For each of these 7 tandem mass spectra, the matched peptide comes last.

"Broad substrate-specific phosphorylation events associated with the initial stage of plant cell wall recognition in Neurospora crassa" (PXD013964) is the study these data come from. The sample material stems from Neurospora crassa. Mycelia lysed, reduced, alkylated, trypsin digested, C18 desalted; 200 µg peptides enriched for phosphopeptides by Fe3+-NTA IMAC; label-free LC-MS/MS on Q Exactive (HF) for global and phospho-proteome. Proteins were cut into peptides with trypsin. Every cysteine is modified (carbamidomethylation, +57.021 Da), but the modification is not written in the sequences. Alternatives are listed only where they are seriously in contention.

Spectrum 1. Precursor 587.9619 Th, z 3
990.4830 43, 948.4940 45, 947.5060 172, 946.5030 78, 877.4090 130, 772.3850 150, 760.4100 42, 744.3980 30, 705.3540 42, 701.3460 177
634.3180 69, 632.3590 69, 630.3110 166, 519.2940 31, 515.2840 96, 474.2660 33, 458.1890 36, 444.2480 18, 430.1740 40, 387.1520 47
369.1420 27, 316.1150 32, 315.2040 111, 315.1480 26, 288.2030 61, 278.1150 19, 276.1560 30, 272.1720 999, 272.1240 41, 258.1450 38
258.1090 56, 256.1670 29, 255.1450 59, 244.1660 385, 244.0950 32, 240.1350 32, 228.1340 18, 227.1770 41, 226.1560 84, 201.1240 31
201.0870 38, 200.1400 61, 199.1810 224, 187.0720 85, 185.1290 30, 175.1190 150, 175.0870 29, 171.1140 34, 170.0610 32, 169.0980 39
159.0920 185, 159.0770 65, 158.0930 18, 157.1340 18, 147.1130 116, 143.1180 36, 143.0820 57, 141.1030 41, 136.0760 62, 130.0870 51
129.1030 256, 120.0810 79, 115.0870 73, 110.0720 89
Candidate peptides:
1. KYNIDADGLAADAEAPK | very strong, 99%
Elemental formula: C76H120N20O28; Error: +3.3 ppm; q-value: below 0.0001; Taxon: Neurospora crassa; Stretches of unproven order: K1-I4, D7-G8
Peak annotations:
990.4830 43 b9, 948.4940 45 unknown, 947.5060 172 unknown, 946.5030 78 unknown, 877.4090 130 b8, 772.3850 150 y8, 760.4100 42 unknown, 744.3980 30 unknown, 705.3540 42 b6, 701.3460 177 y7
634.3180 69 b5, 632.3590 69 unknown, 630.3110 166 y6, 519.2940 31 b4, 515.2840 96 y5, 474.2660 33 unknown, 458.1890 36 unknown, 444.2480 18 y4, 430.1740 40 unknown, 387.1520 47 int. ADAE
369.1420 27 unknown, 316.1150 32 int. DAE, 315.2040 111 y3, 315.1480 26 unknown, 288.2030 61 unknown, 278.1150 19 unknown, 276.1560 30 unknown, 272.1720 999 unknown, 272.1240 41 int. AEA, 258.1450 38 y5²⁺
258.1090 56 int. AAD, 256.1670 29 int. LAA, 255.1450 59 unknown, 244.1660 385 y2, 244.0950 32 int. ADG, 240.1350 32 unknown, 228.1340 18 unknown, 227.1770 41 unknown, 226.1560 84 y2-H2O, 201.1240 31 unknown
201.0870 38 unknown, 200.1400 61 unknown, 199.1810 224 unknown, 187.0720 85 unknown, 185.1290 30 unknown, 175.1190 150 unknown, 175.0870 29 unknown, 171.1140 34 unknown, 170.0610 32 unknown, 169.0980 39 unknown
159.0920 185 unknown, 159.0770 65 unknown, 158.0930 18 unknown, 157.1340 18 unknown, 147.1130 116 y1, 143.1180 36 unknown, 143.0820 57 unknown, 141.1030 41 unknown, 136.0760 62 Imm-Y, 130.0870 51 y1-NH3
129.1030 256 y1-H2O, 120.0810 79 unknown, 115.0870 73 unknown, 110.0720 89 unknown

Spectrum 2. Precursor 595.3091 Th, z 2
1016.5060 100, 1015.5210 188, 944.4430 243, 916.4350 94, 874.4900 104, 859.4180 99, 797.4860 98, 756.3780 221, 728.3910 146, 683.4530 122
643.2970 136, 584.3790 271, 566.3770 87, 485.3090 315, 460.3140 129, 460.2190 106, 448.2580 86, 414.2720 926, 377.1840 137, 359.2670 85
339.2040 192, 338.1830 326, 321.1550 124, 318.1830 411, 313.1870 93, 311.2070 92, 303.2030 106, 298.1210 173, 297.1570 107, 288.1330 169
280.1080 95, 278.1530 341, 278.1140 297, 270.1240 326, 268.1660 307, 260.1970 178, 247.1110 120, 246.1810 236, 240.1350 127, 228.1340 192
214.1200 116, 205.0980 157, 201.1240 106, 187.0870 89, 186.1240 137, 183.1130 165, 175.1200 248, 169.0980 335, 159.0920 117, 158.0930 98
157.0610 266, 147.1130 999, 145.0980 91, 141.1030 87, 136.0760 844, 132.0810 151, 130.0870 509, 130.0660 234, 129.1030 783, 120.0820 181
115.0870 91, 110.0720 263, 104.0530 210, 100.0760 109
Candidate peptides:
1. EWNNSVTVIK | strong, 90%
Elemental formula: C53H84N14O17; Error: -8.6 ppm; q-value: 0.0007; Taxon: Neurospora crassa; Stretches of unproven order: E1-V6
Peak annotations:
1016.5060 100 unknown, 1015.5210 188 unknown, 944.4430 243 unknown, 916.4350 94 unknown, 874.4900 104 unknown, 859.4180 99 unknown, 797.4860 98 unknown, 756.3780 221 unknown, 728.3910 146 unknown, 683.4530 122 unknown
643.2970 136 unknown, 584.3790 271 unknown, 566.3770 87 unknown, 485.3090 315 unknown, 460.3140 129 y4, 460.2190 106 unknown, 448.2580 86 unknown, 414.2720 926 unknown, 377.1840 137 unknown, 359.2670 85 y3
339.2040 192 unknown, 338.1830 326 unknown, 321.1550 124 unknown, 318.1830 411 unknown, 313.1870 93 unknown, 311.2070 92 unknown, 303.2030 106 unknown, 298.1210 173 b2-H2O, 297.1570 107 unknown, 288.1330 169 a2
280.1080 95 unknown, 278.1530 341 unknown, 278.1140 297 unknown, 270.1240 326 unknown, 268.1660 307 unknown, 260.1970 178 y2, 247.1110 120 unknown, 246.1810 236 unknown, 240.1350 127 unknown, 228.1340 192 unknown
214.1200 116 unknown, 205.0980 157 unknown, 201.1240 106 unknown, 187.0870 89 unknown, 186.1240 137 unknown, 183.1130 165 unknown, 175.1200 248 unknown, 169.0980 335 unknown, 159.0920 117 Imm-W, 158.0930 98 unknown
157.0610 266 unknown, 147.1130 999 y1, 145.0980 91 unknown, 141.1030 87 unknown, 136.0760 844 unknown, 132.0810 151 unknown, 130.0870 509 y1-NH3, 130.0660 234 unknown, 129.1030 783 y1-H2O, 120.0820 181 unknown
115.0870 91 unknown, 110.0720 263 unknown, 104.0530 210 unknown, 100.0760 109 unknown

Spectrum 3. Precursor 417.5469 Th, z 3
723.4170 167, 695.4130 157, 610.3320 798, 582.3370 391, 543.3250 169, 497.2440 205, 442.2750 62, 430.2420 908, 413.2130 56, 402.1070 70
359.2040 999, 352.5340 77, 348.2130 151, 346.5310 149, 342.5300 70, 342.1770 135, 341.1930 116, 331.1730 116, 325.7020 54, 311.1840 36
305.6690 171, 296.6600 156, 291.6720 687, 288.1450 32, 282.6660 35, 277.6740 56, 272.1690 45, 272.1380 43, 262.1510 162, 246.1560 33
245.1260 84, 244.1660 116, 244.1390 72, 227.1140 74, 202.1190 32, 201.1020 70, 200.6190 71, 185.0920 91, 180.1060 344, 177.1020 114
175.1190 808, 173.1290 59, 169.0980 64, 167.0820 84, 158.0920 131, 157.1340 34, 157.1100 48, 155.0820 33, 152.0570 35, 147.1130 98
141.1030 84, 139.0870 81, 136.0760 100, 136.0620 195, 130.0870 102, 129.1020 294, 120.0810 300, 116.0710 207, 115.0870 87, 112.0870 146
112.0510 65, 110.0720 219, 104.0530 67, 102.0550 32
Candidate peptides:
1. SRSPS(ph)LIAPSR | strong, 95%
Elemental formula: C49H88N17O19P; Error: +0.7 ppm; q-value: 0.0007; Taxon: Neurospora crassa; Stretches of unproven order: S1-R2, P4-L6
Peak annotations:
723.4170 167 b7-H3PO4, 695.4130 157 unknown, 610.3320 798 b6-H3PO4, 582.3370 391 unknown, 543.3250 169 y5, 497.2440 205 b5-H3PO4, 442.2750 62 unknown, 430.2420 908 y4, 413.2130 56 y4-NH3, 402.1070 70 unknown
359.2040 999 y3, 352.5340 77 unknown, 348.2130 151 unknown, 346.5310 149 unknown, 342.5300 70 unknown, 342.1770 135 y3-NH3, 341.1930 116 y3-H2O, 331.1730 116 b3, 325.7020 54 unknown, 311.1840 36 unknown
305.6690 171 b6-H3PO4²⁺, 296.6600 156 unknown, 291.6720 687 unknown, 288.1450 32 unknown, 282.6660 35 unknown, 277.6740 56 unknown, 272.1690 45 y5²⁺, 272.1380 43 unknown, 262.1510 162 y2, 246.1560 33 unknown
245.1260 84 y2-NH3, 244.1660 116 unknown, 244.1390 72 b2, 227.1140 74 b2-NH3, 202.1190 32 unknown, 201.1020 70 unknown, 200.6190 71 unknown, 185.0920 91 int. SP, 180.1060 344 y3²⁺, 177.1020 114 unknown
175.1190 808 y1, 173.1290 59 unknown, 169.0980 64 int. AP, 167.0820 84 int. SP-H2O, 158.0920 131 y1-NH3, 157.1340 34 unknown, 157.1100 48 y1-H2O, 155.0820 33 unknown, 152.0570 35 unknown, 147.1130 98 unknown
141.1030 84 int. AP-CO, 139.0870 81 unknown, 136.0760 100 unknown, 136.0620 195 unknown, 130.0870 102 unknown, 129.1020 294 unknown, 120.0810 300 unknown, 116.0710 207 unknown, 115.0870 87 unknown, 112.0870 146 Imm-R-NH3
112.0510 65 unknown, 110.0720 219 unknown, 104.0530 67 unknown, 102.0550 32 unknown

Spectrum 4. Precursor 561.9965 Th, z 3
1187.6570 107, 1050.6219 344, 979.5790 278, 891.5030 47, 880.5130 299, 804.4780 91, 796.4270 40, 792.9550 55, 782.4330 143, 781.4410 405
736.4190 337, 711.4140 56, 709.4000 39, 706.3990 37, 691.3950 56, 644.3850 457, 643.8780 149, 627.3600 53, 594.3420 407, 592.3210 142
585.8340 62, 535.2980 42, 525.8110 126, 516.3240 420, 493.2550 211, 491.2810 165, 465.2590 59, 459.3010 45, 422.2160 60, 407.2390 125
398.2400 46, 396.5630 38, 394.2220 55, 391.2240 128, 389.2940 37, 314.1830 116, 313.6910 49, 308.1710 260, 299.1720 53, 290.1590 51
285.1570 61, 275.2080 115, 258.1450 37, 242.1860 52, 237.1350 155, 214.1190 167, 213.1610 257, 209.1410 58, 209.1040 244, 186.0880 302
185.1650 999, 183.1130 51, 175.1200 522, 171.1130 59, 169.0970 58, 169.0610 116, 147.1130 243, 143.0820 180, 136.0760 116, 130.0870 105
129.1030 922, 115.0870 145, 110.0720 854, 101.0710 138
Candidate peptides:
1. VIGQVHAVVHQGGVKR | very strong, 99%
Elemental formula: C74H126N26O19; Error: -0.9 ppm; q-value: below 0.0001; Taxon: Neurospora crassa; Stretches of unproven order: G3-Q4, G13-V14
Peak annotations:
1187.6570 107 y11, 1050.6219 344 y10, 979.5790 278 y9, 891.5030 47 unknown, 880.5130 299 y8, 804.4780 91 b8, 796.4270 40 unknown, 792.9550 55 y15²⁺, 782.4330 143 unknown, 781.4410 405 y7
736.4190 337 y14²⁺, 711.4140 56 unknown, 709.4000 39 unknown, 706.3990 37 unknown, 691.3950 56 b14²⁺, 644.3850 457 y6, 643.8780 149 y12²⁺, 627.3600 53 y6-NH3, 594.3420 407 y11²⁺, 592.3210 142 unknown
585.8340 62 y11-NH3²⁺, 535.2980 42 unknown, 525.8110 126 y10²⁺, 516.3240 420 y5, 493.2550 211 unknown, 491.2810 165 y14³⁺, 465.2590 59 unknown, 459.3010 45 y4, 422.2160 60 int. GQVH, 407.2390 125 int. VHAV
398.2400 46 b4, 396.5630 38 unknown, 394.2220 55 b8-NH3²⁺, 391.2240 128 y7²⁺, 389.2940 37 unknown, 314.1830 116 y6-NH3²⁺, 313.6910 49 unknown, 308.1710 260 int. VHA, 299.1720 53 int. IGQ, 290.1590 51 unknown
285.1570 61 int. GQV, 275.2080 115 unknown, 258.1450 37 unknown, 242.1860 52 a3, 237.1350 155 int. VH, 214.1190 167 int. GGV, 213.1610 257 b2, 209.1410 58 int. VH-CO, 209.1040 244 int. HA, 186.0880 302 int. GQ
185.1650 999 a2, 183.1130 51 unknown, 175.1200 522 y1, 171.1130 59 int. IG, 169.0970 58 unknown, 169.0610 116 unknown, 147.1130 243 unknown, 143.0820 180 unknown, 136.0760 116 unknown, 130.0870 105 unknown
129.1030 922 unknown, 115.0870 145 unknown, 110.0720 854 Imm-H, 101.0710 138 Imm-Q

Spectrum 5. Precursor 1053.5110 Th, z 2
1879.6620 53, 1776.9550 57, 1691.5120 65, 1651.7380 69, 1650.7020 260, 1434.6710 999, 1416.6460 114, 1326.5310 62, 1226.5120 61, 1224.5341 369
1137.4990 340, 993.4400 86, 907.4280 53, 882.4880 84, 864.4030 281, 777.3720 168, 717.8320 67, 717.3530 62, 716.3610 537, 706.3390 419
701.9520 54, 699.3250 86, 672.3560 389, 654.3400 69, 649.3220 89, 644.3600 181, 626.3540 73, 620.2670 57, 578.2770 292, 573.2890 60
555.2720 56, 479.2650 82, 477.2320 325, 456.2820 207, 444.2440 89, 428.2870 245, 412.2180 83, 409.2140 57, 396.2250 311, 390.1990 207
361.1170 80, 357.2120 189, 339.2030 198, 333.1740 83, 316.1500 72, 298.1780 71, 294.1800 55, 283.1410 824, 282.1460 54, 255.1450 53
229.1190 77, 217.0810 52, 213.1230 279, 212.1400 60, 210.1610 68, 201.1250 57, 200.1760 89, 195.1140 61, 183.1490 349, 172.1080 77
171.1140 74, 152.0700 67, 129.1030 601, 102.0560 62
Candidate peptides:
1. KVEVSEPLSGSESAGATSGGEK | very strong, 99%
Elemental formula: C86H144N24O37; Error: -2.4 ppm; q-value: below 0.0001; Taxon: Neurospora crassa; Stretches of unproven order: K1-E3, S5-E6, P7-L8, G10-S11, G20-K22
Peak annotations:
1879.6620 53 unknown, 1776.9550 57 unknown, 1691.5120 65 unknown, 1651.7380 69 unknown, 1650.7020 260 unknown, 1434.6710 999 y16, 1416.6460 114 y16-H2O, 1326.5310 62 unknown, 1226.5120 61 unknown, 1224.5341 369 y14
1137.4990 340 y13, 993.4400 86 y11, 907.4280 53 b20-NH3²⁺, 882.4880 84 b8, 864.4030 281 y10, 777.3720 168 y9, 717.8320 67 y16²⁺, 717.3530 62 unknown, 716.3610 537 unknown, 706.3390 419 y8
701.9520 54 unknown, 699.3250 86 unknown, 672.3560 389 b6, 654.3400 69 b6-H2O, 649.3220 89 y7, 644.3600 181 a6, 626.3540 73 unknown, 620.2670 57 unknown, 578.2770 292 y6, 573.2890 60 unknown
555.2720 56 unknown, 479.2650 82 unknown, 477.2320 325 y5, 456.2820 207 b4, 444.2440 89 unknown, 428.2870 245 a4, 412.2180 83 unknown, 409.2140 57 unknown, 396.2250 311 unknown, 390.1990 207 y4
361.1170 80 unknown, 357.2120 189 b3, 339.2030 198 b3-H2O, 333.1740 83 y3, 316.1500 72 y3-NH3, 298.1780 71 int. PLS, 294.1800 55 unknown, 283.1410 824 unknown, 282.1460 54 unknown, 255.1450 53 unknown
229.1190 77 int. VE, 217.0810 52 int. SE, 213.1230 279 unknown, 212.1400 60 unknown, 210.1610 68 b2-H2O, 201.1250 57 int. LS, 200.1760 89 a2, 195.1140 61 unknown, 183.1490 349 unknown, 172.1080 77 unknown
171.1140 74 unknown, 152.0700 67 unknown, 129.1030 601 y1-H2O, 102.0560 62 Imm-E

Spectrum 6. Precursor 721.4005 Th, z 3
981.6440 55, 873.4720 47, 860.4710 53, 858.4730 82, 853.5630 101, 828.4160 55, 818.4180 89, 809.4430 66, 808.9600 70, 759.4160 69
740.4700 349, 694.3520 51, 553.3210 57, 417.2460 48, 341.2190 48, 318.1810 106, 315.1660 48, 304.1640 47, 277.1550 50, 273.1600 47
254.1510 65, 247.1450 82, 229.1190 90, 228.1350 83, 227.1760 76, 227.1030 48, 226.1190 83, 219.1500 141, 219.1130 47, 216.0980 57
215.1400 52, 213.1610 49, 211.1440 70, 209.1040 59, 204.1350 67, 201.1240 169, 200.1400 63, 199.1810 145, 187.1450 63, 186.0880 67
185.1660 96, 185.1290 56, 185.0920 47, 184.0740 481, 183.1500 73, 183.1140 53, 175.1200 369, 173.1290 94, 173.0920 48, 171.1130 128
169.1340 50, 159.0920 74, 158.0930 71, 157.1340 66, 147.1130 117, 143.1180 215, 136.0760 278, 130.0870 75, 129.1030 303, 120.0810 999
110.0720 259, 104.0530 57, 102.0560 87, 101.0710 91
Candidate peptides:
1. GLFVEVSGYNDKLPLLLER | very strong, 99%
Elemental formula: C100H160N24O29; Error: +0.6 ppm; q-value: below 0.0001; Taxon: Neurospora crassa; Stretches of unproven order: G1-L2, S7-D11, P14-L16
Peak annotations:
981.6440 55 y8, 873.4720 47 b16²⁺, 860.4710 53 unknown, 858.4730 82 unknown, 853.5630 101 y7, 828.4160 55 unknown, 818.4180 89 unknown, 809.4430 66 unknown, 808.9600 70 y14²⁺, 759.4160 69 y13²⁺
740.4700 349 y6, 694.3520 51 unknown, 553.3210 57 unknown, 417.2460 48 b4, 341.2190 48 unknown, 318.1810 106 b3, 315.1660 48 unknown, 304.1640 47 y2, 277.1550 50 unknown, 273.1600 47 unknown
254.1510 65 unknown, 247.1450 82 int. FV, 229.1190 90 int. VE, 228.1350 83 unknown, 227.1760 76 int. LL, 227.1030 48 unknown, 226.1190 83 unknown, 219.1500 141 int. FV-CO, 219.1130 47 unknown, 216.0980 57 unknown
215.1400 52 unknown, 213.1610 49 unknown, 211.1440 70 int. LP, 209.1040 59 unknown, 204.1350 67 unknown, 201.1240 169 int. VE-CO, 200.1400 63 unknown, 199.1810 145 int. LL-CO, 187.1450 63 unknown, 186.0880 67 unknown
185.1660 96 unknown, 185.1290 56 unknown, 185.0920 47 unknown, 184.0740 481 unknown, 183.1500 73 int. LP-CO, 183.1140 53 unknown, 175.1200 369 y1, 173.1290 94 unknown, 173.0920 48 unknown, 171.1130 128 b2
169.1340 50 unknown, 159.0920 74 unknown, 158.0930 71 y1-NH3, 157.1340 66 unknown, 147.1130 117 unknown, 143.1180 215 a2, 136.0760 278 Imm-Y, 130.0870 75 unknown, 129.1030 303 unknown, 120.0810 999 Imm-F
110.0720 259 unknown, 104.0530 57 unknown, 102.0560 87 Imm-E, 101.0710 91 unknown

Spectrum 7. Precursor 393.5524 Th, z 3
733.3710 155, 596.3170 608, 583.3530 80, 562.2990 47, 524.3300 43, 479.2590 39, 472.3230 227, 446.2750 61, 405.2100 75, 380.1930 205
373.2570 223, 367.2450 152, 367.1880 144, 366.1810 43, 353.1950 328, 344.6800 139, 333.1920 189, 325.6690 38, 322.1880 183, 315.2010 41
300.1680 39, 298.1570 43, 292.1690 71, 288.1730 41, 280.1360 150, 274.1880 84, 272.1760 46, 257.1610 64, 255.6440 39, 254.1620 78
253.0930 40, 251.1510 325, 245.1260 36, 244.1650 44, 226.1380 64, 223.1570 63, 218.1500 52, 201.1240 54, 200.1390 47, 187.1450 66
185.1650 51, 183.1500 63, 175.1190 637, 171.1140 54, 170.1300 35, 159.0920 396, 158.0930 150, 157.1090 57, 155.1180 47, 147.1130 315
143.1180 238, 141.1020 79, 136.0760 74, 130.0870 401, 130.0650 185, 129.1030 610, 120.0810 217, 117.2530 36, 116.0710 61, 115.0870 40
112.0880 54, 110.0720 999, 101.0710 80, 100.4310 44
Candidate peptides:
1. RPINDHLWK | very strong, 99%
Elemental formula: C54H83N17O13; Error: -0.2 ppm; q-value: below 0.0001; Taxon: Neurospora crassa; Stretches of unproven order: R1-P2, N4-D5
Peak annotations:
733.3710 155 b6, 596.3170 608 b5, 583.3530 80 unknown, 562.2990 47 unknown, 524.3300 43 unknown, 479.2590 39 unknown, 472.3230 227 unknown, 446.2750 61 y3, 405.2100 75 unknown, 380.1930 205 unknown
373.2570 223 unknown, 367.2450 152 b3, 367.1880 144 b6²⁺, 366.1810 43 unknown, 353.1950 328 unknown, 344.6800 139 unknown, 333.1920 189 y2, 325.6690 38 unknown, 322.1880 183 unknown, 315.2010 41 unknown
300.1680 39 int. LW, 298.1570 43 unknown, 292.1690 71 y4²⁺, 288.1730 41 unknown, 280.1360 150 unknown, 274.1880 84 unknown, 272.1760 46 int. LW-CO, 257.1610 64 unknown, 255.6440 39 unknown, 254.1620 78 b2
253.0930 40 int. DH, 251.1510 325 int. HL, 245.1260 36 unknown, 244.1650 44 unknown, 226.1380 64 unknown, 223.1570 63 int. HL-CO, 218.1500 52 unknown, 201.1240 54 unknown, 200.1390 47 unknown, 187.1450 66 unknown
185.1650 51 unknown, 183.1500 63 unknown, 175.1190 637 b3-H2O²⁺, 171.1140 54 unknown, 170.1300 35 unknown, 159.0920 396 Imm-W, 158.0930 150 unknown, 157.1090 57 unknown, 155.1180 47 unknown, 147.1130 315 y1
143.1180 238 unknown, 141.1020 79 unknown, 136.0760 74 unknown, 130.0870 401 y1-NH3, 130.0650 185 unknown, 129.1030 610 y1-H2O, 120.0810 217 unknown, 117.2530 36 unknown, 116.0710 61 unknown, 115.0870 40 unknown
112.0880 54 Imm-R-NH3, 110.0720 999 Imm-H, 101.0710 80 unknown, 100.4310 44 unknown